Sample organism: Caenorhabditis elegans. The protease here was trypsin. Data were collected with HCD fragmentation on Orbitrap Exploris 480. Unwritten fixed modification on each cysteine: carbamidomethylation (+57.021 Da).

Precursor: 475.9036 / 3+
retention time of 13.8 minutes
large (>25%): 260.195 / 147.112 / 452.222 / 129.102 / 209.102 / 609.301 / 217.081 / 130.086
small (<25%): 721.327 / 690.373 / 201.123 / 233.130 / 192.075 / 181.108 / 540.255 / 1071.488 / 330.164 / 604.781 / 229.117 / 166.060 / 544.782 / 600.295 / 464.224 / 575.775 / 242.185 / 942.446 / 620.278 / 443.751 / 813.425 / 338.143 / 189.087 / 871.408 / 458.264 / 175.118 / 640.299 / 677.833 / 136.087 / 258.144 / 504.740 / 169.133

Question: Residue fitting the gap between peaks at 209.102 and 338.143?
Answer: Gap of 129.041 observed, consistent with residue mass 129.043 for glutamate (E).

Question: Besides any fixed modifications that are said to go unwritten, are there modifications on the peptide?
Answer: Modifications to report: none.

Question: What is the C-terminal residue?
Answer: K (lysine).

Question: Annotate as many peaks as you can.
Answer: 147.112 y1, 544.782 y9^2+, 609.301 y10^2+, 677.833 y11^2+, 452.222 y11^3+, 209.102 b2, 338.143 b3, 540.255 b9^2+, 575.775 b10^2+, 640.299 b11^2+, 129.102 y1-H2O, 130.086 y1-NH3, 258.144 y2-H2O, 330.164 y3-NH3, 600.295 y10-H2O^2+, 181.108 a2

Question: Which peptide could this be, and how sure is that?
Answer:
* AHEEVDRLEAEK, 0.99